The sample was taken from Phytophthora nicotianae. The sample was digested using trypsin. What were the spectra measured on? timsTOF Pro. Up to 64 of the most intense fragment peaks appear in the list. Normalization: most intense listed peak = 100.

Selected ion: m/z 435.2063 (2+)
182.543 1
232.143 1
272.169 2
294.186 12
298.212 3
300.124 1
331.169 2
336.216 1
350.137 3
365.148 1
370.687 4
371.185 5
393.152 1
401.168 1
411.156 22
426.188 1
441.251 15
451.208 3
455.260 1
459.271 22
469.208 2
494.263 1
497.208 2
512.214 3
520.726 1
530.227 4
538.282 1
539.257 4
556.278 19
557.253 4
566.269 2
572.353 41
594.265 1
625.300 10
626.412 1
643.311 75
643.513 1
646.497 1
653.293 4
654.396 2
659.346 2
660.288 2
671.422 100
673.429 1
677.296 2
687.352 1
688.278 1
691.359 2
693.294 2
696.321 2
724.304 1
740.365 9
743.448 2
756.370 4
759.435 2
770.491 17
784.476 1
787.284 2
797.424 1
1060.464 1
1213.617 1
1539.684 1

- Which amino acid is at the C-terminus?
  K, lysine.

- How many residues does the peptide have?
  Residue count: 7.

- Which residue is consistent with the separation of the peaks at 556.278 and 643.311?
  A gap of 87.033 fits serine (S), residue mass 87.032.

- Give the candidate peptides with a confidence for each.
  * EPSDFFK | 99%

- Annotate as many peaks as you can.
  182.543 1 ?
232.143 1 ?
272.169 2 ?
294.186 12 y2
298.212 3 ?
300.124 1 ?
331.169 2 ?
336.216 1 ?
350.137 3 internal-SDF
365.148 1 ?
370.687 4 y6++
371.185 5 ?
393.152 1 ?
401.168 1 ?
411.156 22 b4-H2O
426.188 1 ?
441.251 15 y3
451.208 3 ?
455.260 1 ?
459.271 22 ?
469.208 2 ?
494.263 1 ?
497.208 2 internal-SDFF
512.214 3 ?
520.726 1 ?
530.227 4 ?
538.282 1 ?
539.257 4 y4-NH3
556.278 19 y4
557.253 4 ?
566.269 2 ?
572.353 41 ?
594.265 1 ?
625.300 10 y5-H2O
626.412 1 ?
643.311 75 y5
643.513 1 ?
646.497 1 ?
653.293 4 ?
654.396 2 ?
659.346 2 ?
660.288 2 ?
671.422 100 ?
673.429 1 ?
677.296 2 ?
687.352 1 ?
688.278 1 ?
691.359 2 ?
693.294 2 ?
696.321 2 ?
724.304 1 ?
740.365 9 y6
743.448 2 ?
756.370 4 ?
759.435 2 ?
770.491 17 ?
784.476 1 ?
787.284 2 ?
797.424 1 ?
1060.464 1 ?
1213.617 1 ?
1539.684 1 ?

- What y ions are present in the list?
  y2, y3, y4, y5 and y6.

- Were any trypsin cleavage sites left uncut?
  The peptide contains none.

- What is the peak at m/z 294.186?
  At m/z 294.186: y2, corresponding to the last 2 residues (FK), charge 1+.